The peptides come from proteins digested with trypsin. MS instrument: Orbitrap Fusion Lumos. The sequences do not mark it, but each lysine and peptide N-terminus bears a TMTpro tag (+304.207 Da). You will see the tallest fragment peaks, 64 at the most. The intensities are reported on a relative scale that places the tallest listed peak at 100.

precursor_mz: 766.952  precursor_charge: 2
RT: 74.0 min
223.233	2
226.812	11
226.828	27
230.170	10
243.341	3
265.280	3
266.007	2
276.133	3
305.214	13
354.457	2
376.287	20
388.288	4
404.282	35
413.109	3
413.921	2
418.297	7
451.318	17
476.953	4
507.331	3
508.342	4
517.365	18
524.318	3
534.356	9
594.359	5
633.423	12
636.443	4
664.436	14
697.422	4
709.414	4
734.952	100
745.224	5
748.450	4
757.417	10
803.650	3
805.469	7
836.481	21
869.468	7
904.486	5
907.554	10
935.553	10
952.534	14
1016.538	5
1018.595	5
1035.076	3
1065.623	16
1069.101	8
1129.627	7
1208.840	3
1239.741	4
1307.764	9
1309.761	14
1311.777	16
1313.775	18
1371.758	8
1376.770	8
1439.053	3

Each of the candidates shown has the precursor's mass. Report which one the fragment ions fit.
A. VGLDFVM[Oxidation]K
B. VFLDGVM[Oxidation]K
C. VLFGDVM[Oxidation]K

Which one? C, VLFGDVM[Oxidation]K. Matched b and y ions stand at 6 for A, 8 for B and 10 for C.

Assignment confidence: high
What each peak is: 451.32 = y1 | 697.42 = y3 | 869.47 = y5 | 1016.54 = y6 | 1129.63 = y7 | 404.28 = b1 | 517.37 = b2 | 664.44 = b3 | 836.48 = b5 | 935.55 = b6 | 534.36 = y2-CH4SO | 633.42 = y3-CH4SO | 748.45 = y4-CH4SO | 805.47 = y5-CH4SO | 952.53 = y6-CH4SO | 1065.62 = y7-CH4SO | 376.29 = a1 | 636.44 = a3 | 907.55 = a6 | 734.95 = prec-CH4SO^2 | 305.21 = whole tag
Probably mixed in: FAAYFQQGNMESNGK [z=3] - 508.34 = y2 | 594.36 = b3 | 709.41 = y4 | 757.42 = b4 | 904.49 = b5